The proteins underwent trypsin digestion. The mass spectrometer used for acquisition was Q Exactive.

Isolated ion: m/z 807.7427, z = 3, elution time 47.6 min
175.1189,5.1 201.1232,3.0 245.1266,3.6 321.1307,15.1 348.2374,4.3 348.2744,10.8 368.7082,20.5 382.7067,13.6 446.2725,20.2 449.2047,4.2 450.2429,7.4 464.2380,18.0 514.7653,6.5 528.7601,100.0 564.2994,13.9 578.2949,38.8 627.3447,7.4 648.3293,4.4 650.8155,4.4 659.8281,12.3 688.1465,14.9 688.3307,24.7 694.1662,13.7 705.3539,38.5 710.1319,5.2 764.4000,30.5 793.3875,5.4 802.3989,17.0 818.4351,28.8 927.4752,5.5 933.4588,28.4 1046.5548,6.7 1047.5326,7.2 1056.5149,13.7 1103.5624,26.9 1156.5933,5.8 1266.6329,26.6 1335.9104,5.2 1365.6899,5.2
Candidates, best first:
#1 LLREDHYEVYGLDIGSDAISR	confident
Modifications: none
Formula: C106H165N29O36
Calculated monoisotopic mass: 2420.1972 Da
Precursor mass error: +3.7 ppm
Explained intensity: 80%
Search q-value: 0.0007
Residues whose order the peaks leave open: L1-D5, S16-D17, A18-S20
Ion assignments: y1 = 175.1189; y4 = 446.2725; y6 = 648.3293; y7 = 705.3539; y8 = 818.4351; y9 = 933.4588; y10 = 1046.5548; y11 = 1103.5624; y12 = 1266.6329; y13 = 1365.6899; b5 = 627.3447; b6 = 764.4000; b6++ = 382.7067; b7 = 927.4752; b7++ = 464.2380; b8 = 1056.5149; b8++ = 528.7601; b9++ = 578.2949; b10++ = 659.8281; b11++ = 688.3307; b13++ = 802.3989; y2-NH3 = 245.1266; y10-H2O++ = 514.7653; b10-H2O++ = 650.8155; b13-H2O++ = 793.3875; internal IS = 201.1232; internal EVYG = 449.2047